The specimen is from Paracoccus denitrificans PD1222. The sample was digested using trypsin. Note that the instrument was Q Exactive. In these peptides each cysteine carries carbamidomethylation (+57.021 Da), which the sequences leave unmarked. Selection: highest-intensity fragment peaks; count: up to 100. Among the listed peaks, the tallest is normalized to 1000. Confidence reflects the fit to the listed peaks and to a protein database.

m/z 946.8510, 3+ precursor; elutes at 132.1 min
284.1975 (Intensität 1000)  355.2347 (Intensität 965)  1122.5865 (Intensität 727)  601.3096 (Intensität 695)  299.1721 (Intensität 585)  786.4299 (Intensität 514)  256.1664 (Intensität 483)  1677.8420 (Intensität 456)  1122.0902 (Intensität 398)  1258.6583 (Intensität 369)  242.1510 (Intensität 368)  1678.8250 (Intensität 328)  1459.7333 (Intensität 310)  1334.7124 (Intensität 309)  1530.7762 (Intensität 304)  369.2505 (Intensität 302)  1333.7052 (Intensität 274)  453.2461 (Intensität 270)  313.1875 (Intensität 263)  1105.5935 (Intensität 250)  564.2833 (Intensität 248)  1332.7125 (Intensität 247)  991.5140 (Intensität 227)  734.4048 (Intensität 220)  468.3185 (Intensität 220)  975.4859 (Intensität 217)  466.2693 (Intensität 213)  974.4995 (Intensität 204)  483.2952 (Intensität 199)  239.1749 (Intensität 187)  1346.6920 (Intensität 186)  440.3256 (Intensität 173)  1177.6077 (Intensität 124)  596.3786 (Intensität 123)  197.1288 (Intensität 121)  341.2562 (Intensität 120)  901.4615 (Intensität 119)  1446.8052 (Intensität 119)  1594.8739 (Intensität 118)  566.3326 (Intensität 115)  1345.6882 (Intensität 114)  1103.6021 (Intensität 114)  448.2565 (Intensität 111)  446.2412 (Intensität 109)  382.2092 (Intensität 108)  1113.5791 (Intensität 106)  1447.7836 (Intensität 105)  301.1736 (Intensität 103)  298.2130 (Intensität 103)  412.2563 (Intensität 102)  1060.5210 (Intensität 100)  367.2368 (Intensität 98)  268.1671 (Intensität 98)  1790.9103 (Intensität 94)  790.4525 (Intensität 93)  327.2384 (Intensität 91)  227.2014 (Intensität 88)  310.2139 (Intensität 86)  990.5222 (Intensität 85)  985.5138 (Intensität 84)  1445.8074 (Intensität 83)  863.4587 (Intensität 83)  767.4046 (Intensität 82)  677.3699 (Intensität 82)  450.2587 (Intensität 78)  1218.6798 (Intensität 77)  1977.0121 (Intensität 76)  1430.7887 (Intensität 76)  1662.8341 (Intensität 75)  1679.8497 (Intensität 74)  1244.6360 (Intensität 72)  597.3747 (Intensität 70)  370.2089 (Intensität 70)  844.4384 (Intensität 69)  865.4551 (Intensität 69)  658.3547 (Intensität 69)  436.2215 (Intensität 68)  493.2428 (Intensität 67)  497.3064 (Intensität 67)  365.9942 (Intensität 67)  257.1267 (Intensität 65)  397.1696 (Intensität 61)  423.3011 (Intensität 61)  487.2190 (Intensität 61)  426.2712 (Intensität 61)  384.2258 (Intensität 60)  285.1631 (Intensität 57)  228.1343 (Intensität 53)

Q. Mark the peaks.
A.
y5 601.3096
y7 786.4299
y8 901.4615
y11 1258.6583
y12 1345.6882
y13 1459.7333
y14 1530.7762
y15 1677.8420
y16 1790.9103
y21++ 1122.0902
y25++ 1334.7124
b3 284.1975
b4 355.2347
b5 468.3185
b6 596.3786
y21-NH3++ 1113.5791
y22-NH3++ 1177.6077
a4 327.2384
a5 440.3256
int. ALA 256.1664
int. ANA 257.1267
int. PVA 268.1671
int. LAL 298.2130
int. NAL 299.1721
int. ALQ 313.1875
int. ALAL 369.2505
int. ANAL 370.2089
int. PVAN 382.2092
int. LALQ 426.2712
int. NALF 446.2412
int. PVANA 453.2461
int. PVANAL 566.3326
int. PFLDGK 658.3547
y21++ isotope 1122.5865
y12 isotope 1346.6920

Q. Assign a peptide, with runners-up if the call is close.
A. VALALQPVANALFANSPFLDGKPNGWK [firm]